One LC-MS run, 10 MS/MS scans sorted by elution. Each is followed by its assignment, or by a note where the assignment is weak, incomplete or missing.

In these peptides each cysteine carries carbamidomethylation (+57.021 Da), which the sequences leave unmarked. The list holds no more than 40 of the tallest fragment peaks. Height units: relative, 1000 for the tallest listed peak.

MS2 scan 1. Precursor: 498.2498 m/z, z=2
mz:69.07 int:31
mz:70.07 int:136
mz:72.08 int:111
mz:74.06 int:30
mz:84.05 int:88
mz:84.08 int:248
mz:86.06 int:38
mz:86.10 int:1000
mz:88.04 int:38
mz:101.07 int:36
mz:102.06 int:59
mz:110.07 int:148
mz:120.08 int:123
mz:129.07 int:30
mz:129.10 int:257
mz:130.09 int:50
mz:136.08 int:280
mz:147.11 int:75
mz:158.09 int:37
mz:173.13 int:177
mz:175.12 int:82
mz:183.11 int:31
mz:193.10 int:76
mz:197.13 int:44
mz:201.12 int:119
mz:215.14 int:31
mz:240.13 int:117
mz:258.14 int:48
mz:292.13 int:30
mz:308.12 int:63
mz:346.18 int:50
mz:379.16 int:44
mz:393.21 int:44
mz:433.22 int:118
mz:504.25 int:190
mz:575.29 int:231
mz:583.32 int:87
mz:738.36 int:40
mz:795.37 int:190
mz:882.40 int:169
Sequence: ISGYAASGGGR
How sure: near certain, 99%
Error: +1.8 ppm | Species: Glycine max | Stretches of unproven order: none
Assignments: 175.12 (y1), 346.18 (y4), 433.22 (y5), 504.25 (y6), 575.29 (y7), 738.36 (y8), 795.37 (y9), 882.40 (y10), 201.12 (b2), 258.14 (b3), 158.09 (y1-NH3), 183.11 (b2-H2O), 240.13 (b3-H2O), 173.13 (a2), 292.13 (internal-GYA), 308.12 (internal-SGY), 379.16 (internal-SGYA), 86.10 (immonium L/I), 136.08 (immonium Y)

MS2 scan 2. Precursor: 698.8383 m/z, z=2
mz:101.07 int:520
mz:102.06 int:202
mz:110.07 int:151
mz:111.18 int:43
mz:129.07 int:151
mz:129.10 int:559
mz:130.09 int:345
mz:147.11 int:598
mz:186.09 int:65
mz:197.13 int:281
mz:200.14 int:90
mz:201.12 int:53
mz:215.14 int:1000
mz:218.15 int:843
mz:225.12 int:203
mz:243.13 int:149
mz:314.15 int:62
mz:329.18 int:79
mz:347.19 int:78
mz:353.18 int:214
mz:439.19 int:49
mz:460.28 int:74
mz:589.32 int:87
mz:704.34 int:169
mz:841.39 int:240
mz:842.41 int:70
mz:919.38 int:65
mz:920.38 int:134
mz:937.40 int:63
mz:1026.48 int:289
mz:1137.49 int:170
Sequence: EIQGQHDELEAK
How sure: near certain, 99%
Error: -0.7 ppm | Stretches of unproven order: E1-I2, G4-H6
Assignments: 147.11 (y1), 218.15 (y2), 347.19 (y3), 460.28 (y4), 589.32 (y5), 704.34 (y6), 1026.48 (y9), 243.13 (b2), 937.40 (b8), 129.10 (y1-H2O), 130.09 (y1-NH3), 200.14 (y2-H2O), 201.12 (y2-NH3), 329.18 (y3-H2O), 225.12 (b2-H2O), 353.18 (b3-H2O), 919.38 (b8-H2O), 102.06 (a1), 215.14 (a2), 186.09 (internal-QG), 314.15 (internal-QGQ), 101.07 (immonium Q), 110.07 (immonium H)

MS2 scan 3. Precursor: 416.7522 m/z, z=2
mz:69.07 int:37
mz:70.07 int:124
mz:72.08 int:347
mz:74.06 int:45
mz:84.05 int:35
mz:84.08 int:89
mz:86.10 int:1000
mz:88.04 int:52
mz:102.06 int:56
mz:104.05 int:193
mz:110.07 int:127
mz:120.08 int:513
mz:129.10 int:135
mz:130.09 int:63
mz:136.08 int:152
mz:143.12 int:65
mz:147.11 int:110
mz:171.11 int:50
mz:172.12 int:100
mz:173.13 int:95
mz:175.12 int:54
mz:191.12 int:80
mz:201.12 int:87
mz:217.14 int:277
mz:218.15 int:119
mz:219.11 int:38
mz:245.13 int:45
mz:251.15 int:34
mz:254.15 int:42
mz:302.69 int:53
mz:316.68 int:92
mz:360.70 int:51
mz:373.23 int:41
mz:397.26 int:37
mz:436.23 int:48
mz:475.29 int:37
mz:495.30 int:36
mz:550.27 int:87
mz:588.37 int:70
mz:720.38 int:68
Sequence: MLLSAVAK
How sure: near certain, 98%
Error: +1.2 ppm | Species: Glycine max | Stretches of unproven order: M1-L2, S4-V6
Assignments: 147.11 (y1), 218.15 (y2), 475.29 (y5), 588.37 (y6), 245.13 (b2), 129.10 (y1-H2O), 130.09 (y1-NH3), 201.12 (y2-NH3), 217.14 (a2), 143.12 (internal-AV-CO), 171.11 (internal-AV), 72.08 (immonium V), 84.08 (immonium K-NH3), 86.10 (immonium L/I), 104.05 (immonium M)

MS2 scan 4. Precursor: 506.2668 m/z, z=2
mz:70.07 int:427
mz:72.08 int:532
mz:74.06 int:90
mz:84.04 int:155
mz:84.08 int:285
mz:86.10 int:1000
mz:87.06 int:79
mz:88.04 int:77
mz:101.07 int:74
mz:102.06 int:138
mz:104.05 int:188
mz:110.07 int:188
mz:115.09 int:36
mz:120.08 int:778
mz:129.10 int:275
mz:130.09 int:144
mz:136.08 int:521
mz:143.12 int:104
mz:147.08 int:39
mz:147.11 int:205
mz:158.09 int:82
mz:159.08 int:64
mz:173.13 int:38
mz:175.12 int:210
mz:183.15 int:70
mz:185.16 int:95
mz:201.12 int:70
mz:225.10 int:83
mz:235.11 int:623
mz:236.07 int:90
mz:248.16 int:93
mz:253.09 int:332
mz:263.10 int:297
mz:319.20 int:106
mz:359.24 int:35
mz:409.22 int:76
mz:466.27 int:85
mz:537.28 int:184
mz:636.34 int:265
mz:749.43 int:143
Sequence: DFLVQSFR
How sure: near certain, 99%
Error: +0.5 ppm | Species: Glycine max | Stretches of unproven order: D1-F2, S6-F7
Assignments: 175.12 (y1), 409.22 (y3), 537.28 (y4), 636.34 (y5), 749.43 (y6), 263.10 (b2), 158.09 (y1-NH3), 88.04 (a1), 235.11 (a2), 72.08 (immonium V), 84.04 (immonium Q-NH3), 86.10 (immonium L/I), 101.07 (immonium Q), 120.08 (immonium F)

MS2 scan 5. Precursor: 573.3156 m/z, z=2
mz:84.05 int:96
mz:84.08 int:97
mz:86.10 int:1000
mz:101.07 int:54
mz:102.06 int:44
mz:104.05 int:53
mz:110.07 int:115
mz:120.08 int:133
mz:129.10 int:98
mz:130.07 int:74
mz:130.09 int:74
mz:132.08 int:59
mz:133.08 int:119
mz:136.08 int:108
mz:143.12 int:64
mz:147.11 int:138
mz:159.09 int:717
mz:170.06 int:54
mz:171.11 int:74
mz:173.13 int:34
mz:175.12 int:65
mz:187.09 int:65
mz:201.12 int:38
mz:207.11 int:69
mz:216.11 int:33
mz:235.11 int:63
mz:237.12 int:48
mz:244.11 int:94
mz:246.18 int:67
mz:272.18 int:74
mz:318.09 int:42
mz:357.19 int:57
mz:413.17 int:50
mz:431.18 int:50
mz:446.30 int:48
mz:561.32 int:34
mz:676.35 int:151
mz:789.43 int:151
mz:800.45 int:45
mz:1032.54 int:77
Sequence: LGWIDDSLVK
How sure: near certain, 99%
Error: +3.3 ppm | Stretches of unproven order: S7-L8
Assignments: 147.11 (y1), 246.18 (y2), 446.30 (y4), 561.32 (y5), 676.35 (y6), 789.43 (y7), 1032.54 (y9), 171.11 (b2), 357.19 (b3), 129.10 (y1-H2O), 130.09 (y1-NH3), 143.12 (a2), 173.13 (internal-SL-CO), 201.12 (internal-SL), 216.11 (internal-GW-CO), 244.11 (internal-GW), 318.09 (internal-DDS), 431.18 (internal-IDDS), 84.08 (immonium K-NH3), 86.10 (immonium L/I), 159.09 (immonium W)

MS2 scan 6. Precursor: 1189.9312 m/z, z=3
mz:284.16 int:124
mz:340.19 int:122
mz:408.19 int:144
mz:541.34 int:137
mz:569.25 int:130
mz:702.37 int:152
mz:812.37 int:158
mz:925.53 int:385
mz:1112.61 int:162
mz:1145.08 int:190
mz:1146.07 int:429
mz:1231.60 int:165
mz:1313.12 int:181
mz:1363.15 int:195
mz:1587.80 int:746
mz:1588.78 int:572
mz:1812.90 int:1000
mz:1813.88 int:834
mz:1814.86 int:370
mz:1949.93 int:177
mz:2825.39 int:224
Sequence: ILLTSTSEVYGDPLEHPQPESYWGNVNPIGVR
How sure: toss-up, 60%
Assignments: 541.34 (y5), 925.53 (y9), 1587.80 (y14), 1812.90 (y16), 1949.93 (y17), 1145.08 (y20^2+), 1313.12 (b23-H2O^2+)

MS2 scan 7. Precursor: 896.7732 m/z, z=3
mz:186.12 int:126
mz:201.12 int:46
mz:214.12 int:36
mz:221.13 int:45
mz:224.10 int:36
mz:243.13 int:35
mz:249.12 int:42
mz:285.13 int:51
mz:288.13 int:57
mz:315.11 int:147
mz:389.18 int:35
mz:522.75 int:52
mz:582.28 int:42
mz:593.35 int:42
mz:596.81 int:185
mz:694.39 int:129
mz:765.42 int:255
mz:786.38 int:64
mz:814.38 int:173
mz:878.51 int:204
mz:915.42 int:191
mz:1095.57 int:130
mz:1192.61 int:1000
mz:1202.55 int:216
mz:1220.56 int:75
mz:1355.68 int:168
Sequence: FHEETGITFASLYPGCIATTGLFR
How sure: very likely, 90%
Error: -2.8 ppm | Species: Glycine max | Stretches of unproven order: F1-H2, E3-I7, F9-S11, G15-C16, T20-R24
Assignments: 593.35 (y5), 694.39 (y6), 765.42 (y7), 878.51 (y8), 1095.57 (y10), 1192.61 (y11), 596.81 (y11^2+), 1355.68 (y12), 285.13 (b2), 814.38 (b7), 915.42 (b8), 1220.56 (b11), 522.75 (b9-H2O^2+), 1202.55 (b11-H2O), 786.38 (a7), 201.12 (internal-SL), 221.13 (internal-TF-CO), 249.12 (internal-TF), 315.11 (internal-PGC)

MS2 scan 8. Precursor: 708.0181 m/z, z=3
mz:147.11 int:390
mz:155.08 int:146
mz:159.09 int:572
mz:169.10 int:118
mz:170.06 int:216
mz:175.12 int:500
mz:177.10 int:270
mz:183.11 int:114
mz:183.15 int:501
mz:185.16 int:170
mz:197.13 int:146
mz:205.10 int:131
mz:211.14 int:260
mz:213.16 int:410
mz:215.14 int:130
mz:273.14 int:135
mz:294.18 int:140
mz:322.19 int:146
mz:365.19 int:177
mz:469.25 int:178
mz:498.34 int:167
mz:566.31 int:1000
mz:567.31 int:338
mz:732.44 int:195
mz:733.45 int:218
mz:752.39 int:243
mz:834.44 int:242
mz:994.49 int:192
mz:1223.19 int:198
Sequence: NIHVLQEMYNQWPFFR
How sure: near certain, 99%
Error: +3.3 ppm | Stretches of unproven order: N1-H3, V4-E7, M8-Y9, N10-Q11
Assignments: 175.12 (y1), 322.19 (y2), 469.25 (y3), 566.31 (y4), 752.39 (y5), 994.49 (y7), 365.19 (b3), 834.44 (b7), 185.16 (internal-VL-CO), 213.16 (internal-VL), 159.09 (immonium W)

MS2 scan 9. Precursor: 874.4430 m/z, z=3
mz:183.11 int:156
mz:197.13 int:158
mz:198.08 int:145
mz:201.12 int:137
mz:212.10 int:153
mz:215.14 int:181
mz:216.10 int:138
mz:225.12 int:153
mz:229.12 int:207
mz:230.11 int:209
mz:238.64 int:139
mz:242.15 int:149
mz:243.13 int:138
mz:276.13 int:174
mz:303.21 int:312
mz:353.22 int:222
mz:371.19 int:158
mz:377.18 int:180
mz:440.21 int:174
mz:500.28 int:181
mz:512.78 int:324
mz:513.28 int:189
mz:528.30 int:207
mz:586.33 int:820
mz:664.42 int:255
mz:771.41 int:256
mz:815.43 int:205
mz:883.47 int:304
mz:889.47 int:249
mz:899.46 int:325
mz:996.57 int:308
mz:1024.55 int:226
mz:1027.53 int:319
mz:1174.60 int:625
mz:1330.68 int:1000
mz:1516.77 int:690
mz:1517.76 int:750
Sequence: QTLDSATQFIWGVFQQNAPADRK
How sure: very likely, 90%
Error: +1.4 ppm | Stretches of unproven order: Q1-T2, L3-F9, G12-V13, N17-A18, P19-D21, R22-K23
Assignments: 303.21 (y2), 586.33 (y5), 771.41 (y7), 899.46 (y8), 1027.53 (y9), 1174.60 (y10), 1330.68 (y12), 1516.77 (y13), 815.43 (y14^2+), 230.11 (b2), 212.10 (b2-H2O), 440.21 (b4-H2O), 197.13 (internal-TL-H2O), 201.12 (internal-LD-CO), 215.14 (internal-TL), 229.12 (internal-LD), 276.13 (internal-QF), 377.18 (internal-TQF)

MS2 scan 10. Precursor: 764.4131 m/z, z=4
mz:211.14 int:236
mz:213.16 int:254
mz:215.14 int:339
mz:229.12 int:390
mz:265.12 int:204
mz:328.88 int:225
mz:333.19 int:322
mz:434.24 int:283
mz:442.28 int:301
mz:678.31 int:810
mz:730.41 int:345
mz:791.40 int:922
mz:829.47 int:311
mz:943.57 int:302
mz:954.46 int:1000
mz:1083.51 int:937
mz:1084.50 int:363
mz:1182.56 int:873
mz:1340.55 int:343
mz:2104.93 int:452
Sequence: VPVFVHNEKPIAESLVIVEYIDETWK
How sure: very likely, 90%
Error: +3.9 ppm | Stretches of unproven order: V1-I17, D22-E23, W25-K26
Assignments: 333.19 (y2), 434.24 (y3), 678.31 (y5), 791.40 (y6), 954.46 (y7), 1083.51 (y8), 1182.56 (y9), 211.14 (internal-PI), 213.16 (internal-LV), 229.12 (internal-VE)

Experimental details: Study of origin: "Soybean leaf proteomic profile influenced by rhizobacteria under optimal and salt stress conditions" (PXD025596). Sample source (organism): Glycine max. Recorded for this sample: material: leaf; setting: growth chamber, vermiculite; time: 28 days after planting. Digestion protease: trypsin. What were the spectra measured on? Q Exactive HF.